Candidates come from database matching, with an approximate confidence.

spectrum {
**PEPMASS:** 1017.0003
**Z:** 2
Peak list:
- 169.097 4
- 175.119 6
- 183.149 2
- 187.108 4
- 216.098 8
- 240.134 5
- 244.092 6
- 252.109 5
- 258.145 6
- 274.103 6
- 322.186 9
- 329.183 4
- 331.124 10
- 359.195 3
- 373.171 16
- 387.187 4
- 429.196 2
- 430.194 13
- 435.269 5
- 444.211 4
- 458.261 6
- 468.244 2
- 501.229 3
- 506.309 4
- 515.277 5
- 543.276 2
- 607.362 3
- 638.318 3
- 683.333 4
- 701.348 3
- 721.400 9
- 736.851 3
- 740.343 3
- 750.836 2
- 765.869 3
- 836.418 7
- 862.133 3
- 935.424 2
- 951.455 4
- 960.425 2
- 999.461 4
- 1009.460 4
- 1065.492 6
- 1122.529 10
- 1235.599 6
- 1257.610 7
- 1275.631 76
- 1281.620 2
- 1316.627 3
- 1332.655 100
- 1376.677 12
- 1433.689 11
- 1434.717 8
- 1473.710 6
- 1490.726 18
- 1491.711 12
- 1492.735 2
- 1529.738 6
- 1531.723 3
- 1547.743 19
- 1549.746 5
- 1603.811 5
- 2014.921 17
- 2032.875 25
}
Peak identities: no assignments
Putative peptide: unidentified
Neutral mass: 2031.986 Da

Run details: The biological material was derived from Flavobacterium johnsoniae. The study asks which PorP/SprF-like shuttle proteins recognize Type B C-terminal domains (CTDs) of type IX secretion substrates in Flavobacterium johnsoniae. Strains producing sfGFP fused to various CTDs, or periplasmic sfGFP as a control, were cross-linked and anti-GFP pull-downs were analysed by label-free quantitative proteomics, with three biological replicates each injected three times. Cells cross-linked with DSSO, lysed in DDM, anti-GFP agarose pull-down, short SDS-PAGE stacking, in-gel trypsin digest; nanoLC C18 50 cm, Q Exactive Plus, data-dependent top-10 HCD, label-free quantification. Sample conditions: strain: CJ1827 (streptomycin-resistant derivative of ATCC 17061); material: cell lysate; medium: Casitone Yeast Extract (CYE); extract: anti-GFP co-immunoprecipitation after DSSO cross-linking. The digest was prepared with trypsin. The measurements were made on Q Exactive Plus. Fragment peaks have been charge-reduced to 1+ wherever their charge could be determined.